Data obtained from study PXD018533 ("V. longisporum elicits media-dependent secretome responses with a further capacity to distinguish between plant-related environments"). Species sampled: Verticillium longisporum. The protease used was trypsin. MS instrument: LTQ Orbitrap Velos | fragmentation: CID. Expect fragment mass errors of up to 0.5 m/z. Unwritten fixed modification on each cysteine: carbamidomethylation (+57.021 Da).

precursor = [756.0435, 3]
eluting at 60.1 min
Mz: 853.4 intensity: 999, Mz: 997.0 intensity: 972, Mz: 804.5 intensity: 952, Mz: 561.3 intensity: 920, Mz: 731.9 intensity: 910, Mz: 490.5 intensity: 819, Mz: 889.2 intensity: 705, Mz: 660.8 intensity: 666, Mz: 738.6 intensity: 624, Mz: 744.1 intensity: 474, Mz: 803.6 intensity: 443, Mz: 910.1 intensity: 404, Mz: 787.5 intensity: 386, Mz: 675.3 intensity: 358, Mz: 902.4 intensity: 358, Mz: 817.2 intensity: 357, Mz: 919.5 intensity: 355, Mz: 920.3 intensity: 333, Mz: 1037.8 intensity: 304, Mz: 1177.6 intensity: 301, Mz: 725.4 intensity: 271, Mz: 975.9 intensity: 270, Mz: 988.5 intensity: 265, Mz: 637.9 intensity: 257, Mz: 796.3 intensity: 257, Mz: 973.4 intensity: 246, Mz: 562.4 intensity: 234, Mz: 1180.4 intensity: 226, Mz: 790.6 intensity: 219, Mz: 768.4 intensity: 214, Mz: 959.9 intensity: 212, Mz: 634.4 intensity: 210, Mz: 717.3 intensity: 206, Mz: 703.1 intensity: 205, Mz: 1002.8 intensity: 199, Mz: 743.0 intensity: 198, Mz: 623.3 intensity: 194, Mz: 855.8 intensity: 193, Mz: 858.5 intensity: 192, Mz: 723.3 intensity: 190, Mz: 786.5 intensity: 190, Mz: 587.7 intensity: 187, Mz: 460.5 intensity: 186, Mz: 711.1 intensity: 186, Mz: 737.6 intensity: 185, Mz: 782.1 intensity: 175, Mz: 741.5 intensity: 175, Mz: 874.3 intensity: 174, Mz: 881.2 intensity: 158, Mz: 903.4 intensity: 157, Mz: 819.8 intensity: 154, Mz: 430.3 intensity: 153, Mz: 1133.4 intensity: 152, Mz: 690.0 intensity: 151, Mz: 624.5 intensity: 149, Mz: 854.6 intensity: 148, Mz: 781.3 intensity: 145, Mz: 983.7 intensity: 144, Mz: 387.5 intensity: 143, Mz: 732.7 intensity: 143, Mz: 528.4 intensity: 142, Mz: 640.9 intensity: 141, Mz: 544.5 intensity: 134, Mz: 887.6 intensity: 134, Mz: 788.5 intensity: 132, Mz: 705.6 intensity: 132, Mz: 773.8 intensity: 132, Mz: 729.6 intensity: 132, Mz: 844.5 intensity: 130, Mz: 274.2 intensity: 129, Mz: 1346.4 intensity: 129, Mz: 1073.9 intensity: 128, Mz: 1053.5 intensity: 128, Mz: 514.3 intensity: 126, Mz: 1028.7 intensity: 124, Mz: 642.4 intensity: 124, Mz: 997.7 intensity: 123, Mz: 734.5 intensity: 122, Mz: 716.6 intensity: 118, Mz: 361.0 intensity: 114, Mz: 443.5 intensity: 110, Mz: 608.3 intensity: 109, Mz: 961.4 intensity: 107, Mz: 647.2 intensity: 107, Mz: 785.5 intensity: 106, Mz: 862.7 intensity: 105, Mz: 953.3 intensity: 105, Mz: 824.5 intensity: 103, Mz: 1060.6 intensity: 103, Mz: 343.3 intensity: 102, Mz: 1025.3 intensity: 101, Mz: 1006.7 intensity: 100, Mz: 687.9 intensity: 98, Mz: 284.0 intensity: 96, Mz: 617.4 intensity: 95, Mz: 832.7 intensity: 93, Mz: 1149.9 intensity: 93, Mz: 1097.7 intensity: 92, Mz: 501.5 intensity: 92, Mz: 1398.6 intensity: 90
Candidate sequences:
  NWEGFAVDPYLSGVAVAESVR (high)
Modifications: none
Molecular formula: C103H152N26O32
Mass error: +0.9 ppm
Intensity explained: 39%
Bonds covered: 11 of 20
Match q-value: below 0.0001
Order not fixed by the main ion series: N1-W2, G4-F5, D8-L11, G13-A15, E18-S19, V20-R21
Peak identities: 274.2 y2; 430.3 b3; 490.5 y4; 561.3 y5; 562.4 y5 M+1; 634.4 b5; 647.2 b11++; 660.8 y6; 705.6 b6; 731.9 y14++ or y7; 786.5 b7-H2O; 804.5 b7; 817.2 y16++; 853.4 b16++; 887.6 y9; 889.2 b17++; 919.5 b8 or y18++; 983.7 y19++; 997.0 b19++; 1037.8 b20-H2O++